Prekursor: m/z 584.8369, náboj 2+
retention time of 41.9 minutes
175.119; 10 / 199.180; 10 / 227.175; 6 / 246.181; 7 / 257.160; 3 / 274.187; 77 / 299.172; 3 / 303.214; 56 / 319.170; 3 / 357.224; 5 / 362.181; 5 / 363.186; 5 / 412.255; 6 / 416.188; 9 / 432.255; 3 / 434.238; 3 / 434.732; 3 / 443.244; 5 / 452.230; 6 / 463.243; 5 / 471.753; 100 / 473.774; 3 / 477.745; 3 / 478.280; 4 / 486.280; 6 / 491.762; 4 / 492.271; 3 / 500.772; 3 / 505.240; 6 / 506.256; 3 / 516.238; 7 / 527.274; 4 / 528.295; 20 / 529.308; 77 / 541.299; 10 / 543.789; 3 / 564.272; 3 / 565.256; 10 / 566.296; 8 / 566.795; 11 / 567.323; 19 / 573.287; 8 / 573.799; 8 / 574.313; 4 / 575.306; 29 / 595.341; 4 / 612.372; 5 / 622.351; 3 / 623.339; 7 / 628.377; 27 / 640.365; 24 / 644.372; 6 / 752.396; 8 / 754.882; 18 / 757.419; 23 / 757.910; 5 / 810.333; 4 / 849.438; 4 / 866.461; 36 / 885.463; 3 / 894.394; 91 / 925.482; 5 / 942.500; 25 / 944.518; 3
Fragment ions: {"175.119": "y1", "199.180": "a2", "227.175": "b2", "299.172": "int(LGQ)", "303.214": "y2", "412.255": "b4", "432.255": "y3", "434.238": "y7-H2O^2", "434.732": "y7-NH3^2", "443.244": "y7^2", "463.243": "y8-NH3^2", "471.753": "y8^2", "528.295": "y9^2", "529.308": "y4", "541.299": "b5", "612.372": "a6", "622.351": "b6-H2O", "623.339": "b6-NH3", "628.377": "y5", "640.365": "b6", "757.419": "y6", "849.438": "b8-NH3", "866.461": "b8", "925.482": "y8-NH3", "942.500": "y8"}
Possible peptides:
  LLGQEVPEKR - 99%
Mods: none
Theoretical neutral mass: 1167.6612 Da
Error: -1.6 ppm
Share of listed intensity explained: 54%
Backbone bonds with an ion: 9 of 9
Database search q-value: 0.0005
Observed mass: 1167.659 Da
Order not fixed by the main ion series: none

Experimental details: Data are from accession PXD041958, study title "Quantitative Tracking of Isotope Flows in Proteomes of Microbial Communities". Recorded for this sample: organism: acid mine drainage microbial community; material: biofilm; time: time point 0; setting: laboratory bioreactor, 40 °C, aerobic. Proteins were digested with trypsin. MS2 spectra: CID, acquired on LTQ Orbitrap Velos.